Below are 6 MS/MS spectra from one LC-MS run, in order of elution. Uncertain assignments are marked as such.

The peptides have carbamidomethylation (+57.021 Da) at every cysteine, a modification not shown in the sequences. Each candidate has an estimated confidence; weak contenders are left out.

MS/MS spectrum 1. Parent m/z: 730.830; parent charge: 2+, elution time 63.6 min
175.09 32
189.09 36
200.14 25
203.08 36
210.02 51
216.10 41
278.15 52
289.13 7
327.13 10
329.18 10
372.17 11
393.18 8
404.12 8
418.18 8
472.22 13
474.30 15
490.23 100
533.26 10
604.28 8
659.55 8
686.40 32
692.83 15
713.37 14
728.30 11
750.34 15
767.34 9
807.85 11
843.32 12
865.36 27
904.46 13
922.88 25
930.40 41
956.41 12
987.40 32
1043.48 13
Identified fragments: y2 = 278.15; y3 = 393.18; y4 = 490.23; y5 = 604.28; y6 = 767.34; y7 = 930.40; y8 = 1043.48; b2 = 203.08; b4 = 418.18; y4-H2O = 472.22; a2 = 175.09; internal NPN(+0.98) = 327.13; internal SQI = 329.18
Peptide: MASQIYYNPN(+0.98)MK
Conf.: 0.99
Formula: C64H97N15O20S2 | Bond coverage: 8 of 11 | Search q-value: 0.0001

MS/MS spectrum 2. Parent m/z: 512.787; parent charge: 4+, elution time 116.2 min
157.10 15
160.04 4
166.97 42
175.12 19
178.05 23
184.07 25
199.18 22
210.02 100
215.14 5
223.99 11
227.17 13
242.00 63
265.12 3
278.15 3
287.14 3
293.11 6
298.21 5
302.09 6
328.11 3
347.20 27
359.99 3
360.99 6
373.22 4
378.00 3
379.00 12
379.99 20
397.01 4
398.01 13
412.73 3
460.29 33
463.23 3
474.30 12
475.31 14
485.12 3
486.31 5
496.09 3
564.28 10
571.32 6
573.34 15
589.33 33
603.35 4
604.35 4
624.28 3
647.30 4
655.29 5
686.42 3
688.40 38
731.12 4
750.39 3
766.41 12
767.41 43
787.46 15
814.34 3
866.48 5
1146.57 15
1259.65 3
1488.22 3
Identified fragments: y1 = 175.12; y3 = 347.20; y4 = 460.29; y5 = 589.33; y6 = 688.40; y7 = 787.46; b3 = 373.22; b4 = 486.31; b5 = 573.34; b6 = 686.42; b10 = 1146.57; b11 = 1259.65; y5-H2O = 571.32
Peptide: KPFLSLDDTELVVEITAR picked at isotope +2
Conf.: 0.99
Formula: C92H152N22O30 | Bond coverage: 11 of 17 | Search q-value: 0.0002 | From protein: Venom factor isoform X1 (LOC106592053, A0ABM3DZ83) | Species: Salmo salar

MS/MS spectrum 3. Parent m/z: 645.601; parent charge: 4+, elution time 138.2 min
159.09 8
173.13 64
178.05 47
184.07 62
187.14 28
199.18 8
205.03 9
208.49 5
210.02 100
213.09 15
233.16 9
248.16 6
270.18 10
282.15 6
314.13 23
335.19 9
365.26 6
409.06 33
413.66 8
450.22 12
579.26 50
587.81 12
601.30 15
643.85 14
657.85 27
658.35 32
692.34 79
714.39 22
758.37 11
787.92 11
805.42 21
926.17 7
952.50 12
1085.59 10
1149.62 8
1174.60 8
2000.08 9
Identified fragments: y2 = 248.16; y3 = 335.19; y4 = 450.22; y5 = 579.26; y6 = 692.34; y7 = 805.42; y8 = 952.50; a2 = 173.13; a3 = 270.18; internal PDT = 314.13
Peptide: SLPDTIM(+15.99)LNRPFLLFILEDSTK
Conf.: 0.75
Other candidates: SLPDTIMLNRP(+15.99)FLLFILEDSTK [0.10]
The doubt is over which residue is modified.
From protein: Alpha-1-antitrypsin homolog (LOC106608112, A0A1S3SAE4) | Species: Salmo salar

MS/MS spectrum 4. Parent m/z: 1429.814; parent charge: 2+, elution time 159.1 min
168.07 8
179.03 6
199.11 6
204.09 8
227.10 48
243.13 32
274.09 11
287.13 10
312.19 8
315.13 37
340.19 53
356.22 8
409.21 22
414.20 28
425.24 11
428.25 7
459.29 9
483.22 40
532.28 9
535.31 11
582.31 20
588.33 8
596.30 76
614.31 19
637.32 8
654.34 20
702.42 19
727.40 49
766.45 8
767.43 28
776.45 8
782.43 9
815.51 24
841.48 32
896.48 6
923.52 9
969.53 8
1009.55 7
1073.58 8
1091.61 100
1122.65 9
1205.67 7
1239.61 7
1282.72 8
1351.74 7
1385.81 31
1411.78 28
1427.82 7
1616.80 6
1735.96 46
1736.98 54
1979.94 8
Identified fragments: y5 = 535.31; y8 = 776.45; y9 = 923.52; y11 = 1091.61; y13 = 1351.74; y17 = 1735.96; b2 = 243.13; b3 = 356.22; b5 = 582.31; b7 = 782.43; b9 = 1009.55; b10 = 1122.65; y11-H2O = 1073.58; internal LPT = 312.19; internal EIP = 340.19; internal ISLN = 428.25; internal PTSVF = 532.28; internal PEISLN = 654.34; y17 13C = 1736.98
Peptide: IEIPEISLNLPTSVFIPAFGALSTTVK picked at isotope +1
Conf.: 0.90
Formula: C134H217N29O39 | Bond coverage: 11 of 26 | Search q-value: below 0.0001 | From protein: Apolipoprotein B-100 (apoba, A0A1S3SQ44) | Species: Salmo salar

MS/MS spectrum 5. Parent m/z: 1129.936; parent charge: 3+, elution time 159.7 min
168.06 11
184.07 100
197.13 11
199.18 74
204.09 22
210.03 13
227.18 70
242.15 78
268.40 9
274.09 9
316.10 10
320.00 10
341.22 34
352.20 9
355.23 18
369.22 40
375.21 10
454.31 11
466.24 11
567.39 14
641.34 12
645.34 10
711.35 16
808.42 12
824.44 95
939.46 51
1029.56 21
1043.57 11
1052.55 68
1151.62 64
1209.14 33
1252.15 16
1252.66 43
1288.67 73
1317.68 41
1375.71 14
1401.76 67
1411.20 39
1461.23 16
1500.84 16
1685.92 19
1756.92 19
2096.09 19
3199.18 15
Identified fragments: y3 = 369.22; y6 = 711.35; y7 = 824.44; y8 = 939.46; y9 = 1052.55; y10 = 1151.62; y11 = 1288.67; y12 = 1401.76; y13 = 1500.84; y15 = 1685.92; y16 = 1756.92; y19^2+ = 1029.56; y24^2+ = 1252.15; y25^2+ = 1317.68; b2 = 227.18; b5 = 567.39; y3-NH3 = 352.20; y4-NH3 = 466.24; a2 = 199.18; internal LQ = 242.15; internal LQV = 341.22; internal ILQ = 355.23; y24^2+ 13C = 1252.66
Peptide: LILQVADMSGMGLTSLANAVIHVIDINNNPPR picked at isotope +1
Conf.: 0.99
Formula: C147H248N42O45S2 | Bond coverage: 16 of 31 | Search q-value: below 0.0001 | From protein: Cadherin-15 (LOC106587258, A0A1S3PTJ3) | Species: Salmo salar

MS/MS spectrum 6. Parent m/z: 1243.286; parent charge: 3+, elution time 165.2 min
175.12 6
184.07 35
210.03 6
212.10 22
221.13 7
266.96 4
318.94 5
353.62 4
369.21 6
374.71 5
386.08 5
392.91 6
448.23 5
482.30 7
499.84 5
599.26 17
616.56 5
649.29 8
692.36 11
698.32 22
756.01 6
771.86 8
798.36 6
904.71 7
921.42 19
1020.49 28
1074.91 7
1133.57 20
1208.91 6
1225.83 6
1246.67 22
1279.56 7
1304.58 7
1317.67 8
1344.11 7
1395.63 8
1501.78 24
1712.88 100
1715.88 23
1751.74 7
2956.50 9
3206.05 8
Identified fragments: y1 = 175.12; y4 = 448.23; y6 = 692.36; y8 = 921.42; y9 = 1020.49; y10 = 1133.57; y11 = 1246.67; y14 = 1501.78; y16 = 1712.88; b13 = 1395.63; b12-NH3 = 1279.56; a2 = 221.13; internal PN = 212.10
Peptide: TFDNSAFEVDAVVFAMGLVPNPSALLVNDMLAMAR picked at isotope +2
Conf.: 0.90
Formula: C166H261N41O50S3 | Bond coverage: 10 of 34 | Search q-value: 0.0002

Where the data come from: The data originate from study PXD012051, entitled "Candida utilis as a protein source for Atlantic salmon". Species sampled: Salmo salar. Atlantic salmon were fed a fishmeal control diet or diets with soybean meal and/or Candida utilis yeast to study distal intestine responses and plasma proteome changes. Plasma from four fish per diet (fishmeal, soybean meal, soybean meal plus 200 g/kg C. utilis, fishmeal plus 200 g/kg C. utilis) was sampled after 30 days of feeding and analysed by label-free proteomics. Digestion: trypsin. Tandem mass spectra were obtained on Q Exactive.